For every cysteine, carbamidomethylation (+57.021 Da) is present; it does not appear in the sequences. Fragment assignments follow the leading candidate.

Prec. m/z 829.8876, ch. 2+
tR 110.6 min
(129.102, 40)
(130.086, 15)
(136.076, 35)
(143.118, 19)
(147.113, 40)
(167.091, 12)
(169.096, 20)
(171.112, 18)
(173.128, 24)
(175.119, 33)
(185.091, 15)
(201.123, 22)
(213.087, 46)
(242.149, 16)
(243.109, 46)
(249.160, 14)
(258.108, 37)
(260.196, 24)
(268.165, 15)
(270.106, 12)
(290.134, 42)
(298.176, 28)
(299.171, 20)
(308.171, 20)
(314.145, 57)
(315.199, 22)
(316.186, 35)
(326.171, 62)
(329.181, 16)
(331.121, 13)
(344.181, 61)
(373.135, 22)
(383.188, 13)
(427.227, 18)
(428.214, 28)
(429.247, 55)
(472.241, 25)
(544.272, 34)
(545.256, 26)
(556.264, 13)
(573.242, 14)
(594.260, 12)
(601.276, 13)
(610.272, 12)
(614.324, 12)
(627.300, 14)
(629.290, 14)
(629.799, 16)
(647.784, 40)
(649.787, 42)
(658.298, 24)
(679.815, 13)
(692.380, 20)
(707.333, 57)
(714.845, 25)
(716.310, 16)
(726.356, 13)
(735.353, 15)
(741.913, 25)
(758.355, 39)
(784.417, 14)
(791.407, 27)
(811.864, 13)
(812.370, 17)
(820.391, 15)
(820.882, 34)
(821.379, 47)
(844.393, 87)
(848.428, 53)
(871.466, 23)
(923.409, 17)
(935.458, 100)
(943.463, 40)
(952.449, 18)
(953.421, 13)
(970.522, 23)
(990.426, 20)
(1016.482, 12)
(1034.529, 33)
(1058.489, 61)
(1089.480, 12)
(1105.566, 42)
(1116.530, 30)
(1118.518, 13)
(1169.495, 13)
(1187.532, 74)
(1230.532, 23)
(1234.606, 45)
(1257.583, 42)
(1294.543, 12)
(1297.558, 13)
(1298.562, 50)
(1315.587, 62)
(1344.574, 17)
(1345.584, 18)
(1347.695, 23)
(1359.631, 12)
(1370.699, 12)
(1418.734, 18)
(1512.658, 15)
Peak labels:
147.113 → y1
315.199 → y3
429.247 → y5
544.272 → y6
707.333 → y7
844.393 → y8
943.463 → y9
1058.489 → y10
1187.532 → y11
1315.587 → y12
658.298 → y12 2+
714.845 → y13 2+
758.355 → y14 2+
344.181 → b3
472.241 → b4
601.276 → b5
716.310 → b6
1230.532 → b10
1344.574 → b12
1512.658 → b14
129.102 → y1-H2O
130.086 → y1-NH3
201.123 → y2-NH3
298.176 → y3-NH3
1298.562 → y12-NH3
649.787 → y12-NH3 2+
213.087 → b2-H2O
326.171 → b3-H2O
316.186 → a3
820.882 → precursor-H2O 2+
821.379 → precursor-NH3 2+
169.096 → internal PA
242.149 → internal IQ
258.108 → internal QE
329.181 → internal SIQ
373.135 → internal QED
136.076 → imm Y
1345.584 → b12 iso1
Likeliest peptide: (+42.01)-TSIQEDVHYDGGPAK, 99%
Molecular formula: C71H107N19O27
Calculated monoisotopic mass: 1657.7584 Da
Error: +1.4 ppm
Explained intensity: 50%
Order not shown by the fragments: P13-A14

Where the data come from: Recorded for this sample: organism: Synechococcus; treatment: cyanophage infection. Proteolysis: trypsin. Recorded with HCD fragmentation (instrument: Q Exactive).